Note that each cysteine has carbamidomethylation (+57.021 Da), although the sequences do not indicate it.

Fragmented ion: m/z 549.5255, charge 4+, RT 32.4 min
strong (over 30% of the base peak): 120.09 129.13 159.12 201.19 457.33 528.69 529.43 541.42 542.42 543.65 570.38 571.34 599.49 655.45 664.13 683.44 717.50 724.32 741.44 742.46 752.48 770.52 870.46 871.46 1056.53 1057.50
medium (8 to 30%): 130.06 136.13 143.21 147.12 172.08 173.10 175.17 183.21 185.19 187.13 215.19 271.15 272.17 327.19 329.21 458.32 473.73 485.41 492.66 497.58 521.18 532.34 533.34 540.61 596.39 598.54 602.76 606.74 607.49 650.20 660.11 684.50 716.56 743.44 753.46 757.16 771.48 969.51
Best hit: RGDQLLSVNGVSVEGENHER
Confidence in the match: 99%
Next best: none
Calculated monoisotopic mass: 2194.0727 Da; Bonds covered: 12 of 19; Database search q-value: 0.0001; Protein match: Protein lin-7 homolog (A0A913Y0U6); Position in protein: 137-156; Measured neutral mass: 2194.073 Da; Order not shown by the fragments: R1-D3, G15-E19
Peak assignments: 129.13 = a1+, 175.17 = y1+, 329.21 = b3+, 457.33 = b4+, 458.32 = b4+ M+1, 485.41 = y8++, 521.18 = b10++, 570.38 = b5+ or b11++, 606.74 = y11++, 664.13 = y12++, 683.44 = b6+, 741.44 = y6+, 752.48 = b7-H2O+, 757.16 = y14++, 770.52 = b7+, 771.48 = b7+ M+1, 870.46 = y7+, 871.46 = y7+ M+1, 969.51 = y8+, 1056.53 = y9+, 1057.50 = y9+ M+1

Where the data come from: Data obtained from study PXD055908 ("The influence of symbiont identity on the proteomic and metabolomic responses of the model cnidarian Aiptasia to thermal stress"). Sample: Exaiptasia diaphana. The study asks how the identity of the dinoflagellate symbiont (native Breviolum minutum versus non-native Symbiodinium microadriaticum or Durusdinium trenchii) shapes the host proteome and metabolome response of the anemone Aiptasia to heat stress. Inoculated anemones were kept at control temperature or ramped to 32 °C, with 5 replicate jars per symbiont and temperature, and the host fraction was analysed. Sample conditions: material: host tissue fraction (symbionts removed). Digestion enzyme: trypsin. Which instrument and fragmentation? Orbitrap Fusion Lumos and HCD. Expect fragment mass errors of up to 0.5 m/z.